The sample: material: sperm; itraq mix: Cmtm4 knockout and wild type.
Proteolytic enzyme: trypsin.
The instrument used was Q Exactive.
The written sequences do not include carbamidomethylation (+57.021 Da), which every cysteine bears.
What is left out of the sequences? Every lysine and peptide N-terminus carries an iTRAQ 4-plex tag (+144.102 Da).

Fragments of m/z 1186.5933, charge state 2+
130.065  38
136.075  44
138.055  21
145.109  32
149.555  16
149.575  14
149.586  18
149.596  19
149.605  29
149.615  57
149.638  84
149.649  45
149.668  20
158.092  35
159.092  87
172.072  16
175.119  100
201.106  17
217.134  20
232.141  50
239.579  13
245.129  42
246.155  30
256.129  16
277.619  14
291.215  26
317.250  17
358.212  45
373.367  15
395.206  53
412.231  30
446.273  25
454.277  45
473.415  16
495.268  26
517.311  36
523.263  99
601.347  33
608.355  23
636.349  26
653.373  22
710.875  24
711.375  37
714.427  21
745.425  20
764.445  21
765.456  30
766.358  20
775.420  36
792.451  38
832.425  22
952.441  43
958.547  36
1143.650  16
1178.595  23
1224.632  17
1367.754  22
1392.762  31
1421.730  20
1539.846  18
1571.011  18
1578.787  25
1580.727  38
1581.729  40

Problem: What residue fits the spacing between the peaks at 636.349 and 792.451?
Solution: A difference of 156.102 is observed; it matches arginine (R), residue mass 156.101.

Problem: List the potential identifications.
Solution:
  SYQLRPGTMIEWGNYWAR, 99%

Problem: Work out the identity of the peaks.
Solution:
136.075 → immonium Y
145.109 → intact tag
158.092 → y1-NH3
159.092 → immonium W
175.119 → y1
232.141 → b1
246.155 → y2
256.129 → internal-PGT
395.206 → b2
412.231 → internal-RPGT
495.268 → a3
523.263 → b3
608.355 → a4
636.349 → b4
710.875 → b11++
711.375 → b11++ isotope
766.358 → y6
775.420 → b5-NH3
792.451 → b5
832.425 → b13++
952.441 → y7
1178.595 → b9
1580.727 → y13
1581.729 → y13 isotope